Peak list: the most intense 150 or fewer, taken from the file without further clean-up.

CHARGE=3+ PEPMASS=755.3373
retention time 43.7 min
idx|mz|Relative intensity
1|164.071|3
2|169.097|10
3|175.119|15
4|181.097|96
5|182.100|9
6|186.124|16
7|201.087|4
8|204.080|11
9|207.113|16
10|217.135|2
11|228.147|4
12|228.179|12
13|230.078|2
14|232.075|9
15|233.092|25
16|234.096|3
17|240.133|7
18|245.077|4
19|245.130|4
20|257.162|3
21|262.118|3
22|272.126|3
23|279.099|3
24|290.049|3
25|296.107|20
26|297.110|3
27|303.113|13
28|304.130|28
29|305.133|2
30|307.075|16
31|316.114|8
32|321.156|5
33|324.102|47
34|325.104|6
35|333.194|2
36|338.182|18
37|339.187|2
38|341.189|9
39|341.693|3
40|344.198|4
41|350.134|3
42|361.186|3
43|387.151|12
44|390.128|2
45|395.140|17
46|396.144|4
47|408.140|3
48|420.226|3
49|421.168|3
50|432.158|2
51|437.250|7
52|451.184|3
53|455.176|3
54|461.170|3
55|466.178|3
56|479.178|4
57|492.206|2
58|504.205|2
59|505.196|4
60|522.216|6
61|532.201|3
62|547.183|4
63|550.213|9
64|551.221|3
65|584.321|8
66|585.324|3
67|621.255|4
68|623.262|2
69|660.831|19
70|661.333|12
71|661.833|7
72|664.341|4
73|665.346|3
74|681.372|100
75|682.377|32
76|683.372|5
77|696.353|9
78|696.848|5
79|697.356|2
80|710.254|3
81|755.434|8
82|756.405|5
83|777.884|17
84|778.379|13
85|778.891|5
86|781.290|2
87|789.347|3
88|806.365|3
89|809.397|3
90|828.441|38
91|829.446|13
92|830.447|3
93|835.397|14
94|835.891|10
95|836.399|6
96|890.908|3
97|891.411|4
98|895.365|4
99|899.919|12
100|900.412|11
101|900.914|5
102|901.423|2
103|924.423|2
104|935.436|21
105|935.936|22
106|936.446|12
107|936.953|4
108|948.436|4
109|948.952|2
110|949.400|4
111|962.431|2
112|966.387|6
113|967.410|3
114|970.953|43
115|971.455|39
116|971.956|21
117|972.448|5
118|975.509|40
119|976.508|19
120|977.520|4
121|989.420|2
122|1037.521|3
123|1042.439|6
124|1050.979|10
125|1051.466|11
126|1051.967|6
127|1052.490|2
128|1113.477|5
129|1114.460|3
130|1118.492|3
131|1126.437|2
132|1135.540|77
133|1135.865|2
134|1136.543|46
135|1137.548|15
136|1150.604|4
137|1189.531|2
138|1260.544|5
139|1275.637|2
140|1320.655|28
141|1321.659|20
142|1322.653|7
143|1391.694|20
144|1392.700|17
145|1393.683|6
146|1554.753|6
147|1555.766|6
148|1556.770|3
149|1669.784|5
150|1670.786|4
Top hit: YC[Carbamidomethyl]AAEDYAK[Carbamidomethyl]C[Carbamidomethyl]FFPFVYR, fairly high
Modifications: carbamidomethylation on C2, carbamidomethylation on K9 and carbamidomethylation on C10; Error: +1.5 ppm; Source protein: Fibronectin type-II domain-containing protein (LOC100070087, A0A3Q2HNU3); Stretches of unproven order: none
Annotated peaks: y_1+ +R at 175.119; y_2+ +Y at 338.182; y_3+ +V at 437.250; y_4+ +F at 584.321; y_5+ +P at 681.372; y_5++ at 341.189; y_6+ +F at 828.441; y_7+ +F at 975.509; y_8+ +C[Carbamidomethyl] at 1135.540; y_9+ +K[Carbamidomethyl] at 1320.655; y_9++ at 660.831; y_10+ +A at 1391.694; y_10++ at 696.353; y_11+ +Y at 1554.753; y_11++ at 777.884; y_12+ +D at 1669.784; y_12++ at 835.397; y_13++ +E at 899.919; y_14++ +A at 935.436; y_15++ +A at 970.953; y_16++ +C[Carbamidomethyl] at 1050.979; b_2+ +YC[Carbamidomethyl] at 324.102; b_3+ +A at 395.140; b_4+ +A at 466.178; y_2-NH3+ at 321.156; y_3-NH3+ at 420.226; y_5-NH3+ at 664.341; y_13-H2O++ at 890.908; y_15-NH3++ at 962.431; a_2+ at 296.107; internal AE at 201.087; internal C[Carbamidomethyl]A-CO at 204.080; internal FP-CO at 217.135; internal C[Carbamidomethyl]A at 232.075; internal ED at 245.077; internal FP at 245.130; internal AK[Carbamidomethyl] at 257.162; internal AAE at 272.126; internal DY at 279.099; internal C[Carbamidomethyl]AA at 303.113; internal AED at 316.114; internal PFV at 344.198; internal DYA at 350.134; internal AAED at 387.151; internal EDY-H2O at 390.128; internal EDY at 408.140; internal C[Carbamidomethyl]AAE at 432.158; internal C[Carbamidomethyl]FF at 455.176; internal AEDY at 479.178; a_2+ isotope at 297.110; b_2+ isotope at 325.104; y_2+ isotope at 339.187; y_5++ isotope at 341.693; b_3+ isotope at 396.144; y_4+ isotope at 585.324; y_9++ isotope at 661.333; y_9++ 2nd isotope at 661.833; y_5-NH3+ isotope at 665.346; y_5+ isotope at 682.377; y_11++ isotope at 778.379; y_6+ isotope at 829.446; y_6+ 2nd isotope at 830.447; y_12++ isotope at 835.891; y_12++ 2nd isotope at 836.399; y_13-H2O++ isotope at 891.411; y_14++ isotope at 935.936; y_15++ isotope at 971.455; y_15++ 2nd isotope at 971.956; y_7+ isotope at 976.508; y_7+ 2nd isotope at 977.520; y_8+ isotope at 1136.543; y_8+ 2nd isotope at 1137.548; y_9+ isotope at 1321.659; y_9+ 2nd isotope at 1322.653; y_10+ isotope at 1392.700; y_11+ isotope at 1555.766; y_11+ 2nd isotope at 1556.770; y_12+ isotope at 1670.786

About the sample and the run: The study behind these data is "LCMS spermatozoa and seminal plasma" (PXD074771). Sample: Equus caballus. The sample: material: seminal plasma. Digestion enzyme: trypsin. Tandem mass spectra were obtained on Q Exactive HF by means of HCD fragmentation.